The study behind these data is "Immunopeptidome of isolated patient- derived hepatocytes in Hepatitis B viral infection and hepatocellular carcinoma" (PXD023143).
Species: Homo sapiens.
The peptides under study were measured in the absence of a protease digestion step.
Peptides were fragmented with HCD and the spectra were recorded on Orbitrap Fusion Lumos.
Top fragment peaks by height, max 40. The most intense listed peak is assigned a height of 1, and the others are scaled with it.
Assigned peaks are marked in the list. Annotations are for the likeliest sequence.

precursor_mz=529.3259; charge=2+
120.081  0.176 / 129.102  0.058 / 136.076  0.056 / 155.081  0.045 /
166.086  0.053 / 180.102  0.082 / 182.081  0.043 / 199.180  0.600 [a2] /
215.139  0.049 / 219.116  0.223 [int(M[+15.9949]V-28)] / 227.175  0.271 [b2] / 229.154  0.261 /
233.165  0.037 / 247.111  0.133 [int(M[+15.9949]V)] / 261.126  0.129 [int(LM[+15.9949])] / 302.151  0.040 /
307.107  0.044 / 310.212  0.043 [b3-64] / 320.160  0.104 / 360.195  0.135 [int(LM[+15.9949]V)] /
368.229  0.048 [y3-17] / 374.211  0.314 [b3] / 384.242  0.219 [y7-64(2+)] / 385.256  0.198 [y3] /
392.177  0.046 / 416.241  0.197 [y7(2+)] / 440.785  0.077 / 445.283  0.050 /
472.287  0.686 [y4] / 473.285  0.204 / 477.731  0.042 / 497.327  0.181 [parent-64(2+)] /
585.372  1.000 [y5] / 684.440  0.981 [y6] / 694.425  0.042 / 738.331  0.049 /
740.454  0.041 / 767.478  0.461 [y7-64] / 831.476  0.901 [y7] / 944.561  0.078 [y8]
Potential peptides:
* LLM[+15.9949]VLSPRL - 99%
Mods: oxidation on M3
Formula: C48H88N12O12S
Monoisotopic mass: 1056.6365 Da
Precursor error: +0.7 ppm
Explained intensity: 81%
Backbone bonds with an ion: 6 of 8
Measured neutral mass: 1056.637 Da
Residues whose order the peaks leave open: P7-L9